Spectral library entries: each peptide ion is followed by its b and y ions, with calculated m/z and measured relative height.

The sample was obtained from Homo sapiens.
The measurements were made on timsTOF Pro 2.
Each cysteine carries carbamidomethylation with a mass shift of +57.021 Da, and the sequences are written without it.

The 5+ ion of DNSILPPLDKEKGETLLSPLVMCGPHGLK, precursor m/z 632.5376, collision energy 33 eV
(556.291 42) (y10(2+))
(604.818 100) (y11(2+))
(608.352 88) (y6)
(648.334 38) (y12(2+))
(768.382 33) (y7)
(998.491 36) (y9)
(1093.589 55) (b10)
(1211.645 19) (y22(2+))
(1260.172 54) (y23(2+))
(1408.744 38) (y13)

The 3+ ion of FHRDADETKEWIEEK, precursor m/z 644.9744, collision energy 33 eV
(371.667 48) (b6(2+))
(436.188 50) (b7(2+))
(481.253 45) (y7(2+))
(486.712 17) (b8(2+))
(518.282 20) (y4)
(531.777 100) (y8(2+))
(550.760 19) (b9(2+))
(556.263 29) (b4)
(596.298 39) (y9(2+))
(615.281 28) (b10(2+))
(627.300 8) (b5)
(704.361 63) (y5)
(708.321 20) (b11(2+))
(742.327 23) (b6)
(764.863 25) (b12(2+))
(829.384 40) (b13(2+))
(833.404 42) (y6)
(871.369 29) (b7)
(972.417 20) (b8)
(1062.547 20) (y8)
(1191.589 21) (y9)

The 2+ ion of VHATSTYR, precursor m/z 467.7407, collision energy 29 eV
(237.135 28) (b2)
(308.172 27) (b3)
(338.182 31) (y2)
(409.219 100) (b4)
(439.230 21) (y3)
(526.262 22) (y4)
(627.310 67) (y5)
(698.347 79) (y6)
(835.406 23) (y7)

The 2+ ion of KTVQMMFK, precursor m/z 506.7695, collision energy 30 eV
(294.181 77) (y2)
(425.222 69) (y3)
(556.262 81) (y4)
(588.317 29) (b5)
(684.321 75) (y5)
(783.389 51) (y6)
(884.437 100) (y7)